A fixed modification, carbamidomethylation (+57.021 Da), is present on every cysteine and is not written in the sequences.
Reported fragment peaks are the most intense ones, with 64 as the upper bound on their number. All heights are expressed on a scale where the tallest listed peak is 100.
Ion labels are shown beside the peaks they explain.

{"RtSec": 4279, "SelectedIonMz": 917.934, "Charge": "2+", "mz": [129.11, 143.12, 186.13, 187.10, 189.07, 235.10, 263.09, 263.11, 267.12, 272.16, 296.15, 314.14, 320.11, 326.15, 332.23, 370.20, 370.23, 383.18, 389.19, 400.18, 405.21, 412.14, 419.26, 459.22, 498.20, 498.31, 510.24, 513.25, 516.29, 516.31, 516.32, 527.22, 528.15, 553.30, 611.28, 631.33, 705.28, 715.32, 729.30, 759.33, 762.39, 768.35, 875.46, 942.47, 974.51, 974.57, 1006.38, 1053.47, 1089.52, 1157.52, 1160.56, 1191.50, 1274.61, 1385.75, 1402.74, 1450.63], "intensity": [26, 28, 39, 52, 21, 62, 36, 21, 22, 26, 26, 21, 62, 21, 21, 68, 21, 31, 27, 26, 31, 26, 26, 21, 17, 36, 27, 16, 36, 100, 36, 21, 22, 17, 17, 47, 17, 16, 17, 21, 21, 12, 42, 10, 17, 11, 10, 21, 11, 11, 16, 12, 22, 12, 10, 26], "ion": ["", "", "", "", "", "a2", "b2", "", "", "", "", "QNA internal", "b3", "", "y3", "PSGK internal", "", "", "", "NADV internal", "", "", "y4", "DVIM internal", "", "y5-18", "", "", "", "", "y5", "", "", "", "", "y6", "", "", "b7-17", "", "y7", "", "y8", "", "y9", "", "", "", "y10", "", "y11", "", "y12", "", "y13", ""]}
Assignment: MMGLQNADVIMDPSGKK (secure, 99%)
Mods: none | Molecular formula: C76H131N21O25S3 | Theoretical neutral mass: 1833.8787 Da | Protein match: Iron-sulfur cluster carrier protein (mrp, Q9ZMM5) | Position in protein: 144-160 | Measured neutral mass: 1833.853 Da

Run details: Sample details: organism: Helicobacter pylori. The sample was digested using trypsin.